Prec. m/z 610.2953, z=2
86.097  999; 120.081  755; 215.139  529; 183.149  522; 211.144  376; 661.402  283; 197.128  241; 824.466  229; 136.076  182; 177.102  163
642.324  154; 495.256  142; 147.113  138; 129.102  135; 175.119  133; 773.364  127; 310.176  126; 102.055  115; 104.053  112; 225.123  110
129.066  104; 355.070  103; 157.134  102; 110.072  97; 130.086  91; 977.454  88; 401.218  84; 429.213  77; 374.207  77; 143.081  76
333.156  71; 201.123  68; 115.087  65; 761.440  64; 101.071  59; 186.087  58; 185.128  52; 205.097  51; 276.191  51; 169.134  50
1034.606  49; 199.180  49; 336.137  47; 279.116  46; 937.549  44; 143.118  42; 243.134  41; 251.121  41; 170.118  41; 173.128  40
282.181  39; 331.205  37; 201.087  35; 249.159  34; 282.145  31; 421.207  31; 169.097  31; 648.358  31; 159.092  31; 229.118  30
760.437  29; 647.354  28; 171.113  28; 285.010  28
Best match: EIGFMFGQYK
Chance of being right: 0.99
Mods: none | Elemental formula: C58H82N12O15S | Mass error: +1.4 ppm | Matched intensity: 58% | Bonds covered: 6 of 9 | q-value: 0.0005 | Residues whose order the peaks leave open: E1-I2, G3-F4, G7-Q8
Peak identities: 86.097 [immonium L/I] | 101.071 [immonium Q] | 102.055 [a_1] | 104.053 [immonium M] | 120.081 [immonium F] | 129.102 [y_1-H2O] | 130.086 [y_1-NH3] | 136.076 [immonium Y] | 143.118 [IG-CO internal] | 147.113 [y_1] | 171.113 [IG internal] | 177.102 [GF-CO internal] | 186.087 [GQ internal] | 205.097 [GF internal] | 215.139 [a_2] | 225.123 [b_2-H2O] | 243.134 [b_2] | 251.121 [FM-CO internal] | 279.116 [FM internal] | 282.145 [b_3-H2O] | 310.176 [y_2] | 333.156 [FGQ internal] | 336.137 [GFM internal] | 421.207 [y_3-NH3] | 429.213 [b_4-H2O] | 495.256 [y_4] | 642.324 [y_5] | 773.364 [y_6] | 977.454 [y_8]

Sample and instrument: Cleavage enzyme: trypsin. Fragmentation by HCD; spectra measured on Q Exactive.